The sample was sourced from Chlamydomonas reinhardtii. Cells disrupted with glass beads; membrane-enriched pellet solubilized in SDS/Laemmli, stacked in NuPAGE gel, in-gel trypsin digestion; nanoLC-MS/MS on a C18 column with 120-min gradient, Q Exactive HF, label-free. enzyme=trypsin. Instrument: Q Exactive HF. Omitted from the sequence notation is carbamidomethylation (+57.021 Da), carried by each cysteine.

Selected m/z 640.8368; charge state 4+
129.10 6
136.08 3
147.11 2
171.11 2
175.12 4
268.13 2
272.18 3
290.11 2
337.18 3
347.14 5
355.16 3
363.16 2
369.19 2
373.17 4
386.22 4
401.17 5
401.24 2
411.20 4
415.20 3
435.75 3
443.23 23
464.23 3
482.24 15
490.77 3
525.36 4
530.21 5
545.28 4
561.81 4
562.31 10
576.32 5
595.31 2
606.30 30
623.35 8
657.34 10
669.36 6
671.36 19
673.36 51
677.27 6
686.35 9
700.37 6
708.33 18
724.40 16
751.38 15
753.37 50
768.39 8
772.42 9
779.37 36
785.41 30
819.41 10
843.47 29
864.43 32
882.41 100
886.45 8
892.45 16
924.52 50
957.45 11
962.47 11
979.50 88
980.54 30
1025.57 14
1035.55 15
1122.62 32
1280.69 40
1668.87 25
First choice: ATTHAPEAIVGAQYAVHAVPVQSSR (confidence 99%)
Molecular formula: C112H178N34O35
Theoretical neutral mass: 2559.3194 Da
Precursor mass error: -0.5 ppm
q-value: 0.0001
Protein match: Glycerol-3-phosphate dehydrogenase [NAD(+)] (CHLRE_12g511150v5, A8IKS4)
Residues: 82-106
Neutral mass: 2559.318 Da
Fragment matches: immonium Y = 136.08, y1 = 175.12, y6²⁺ = 337.18, int. AQY = 363.16, b4 = 411.20, b5-H2O = 464.23, b5 = 482.24, y9²⁺ = 490.77, y5 = 576.32, y12²⁺ = 657.34, y6 = 673.36, b7 = 708.33, a8 = 751.38, y7 = 772.42, b8 = 779.37, y15²⁺ = 785.41, y8 = 843.47, b18-NH3²⁺ = 886.45, b9 = 892.45, y9 = 980.54, y16 = 1668.87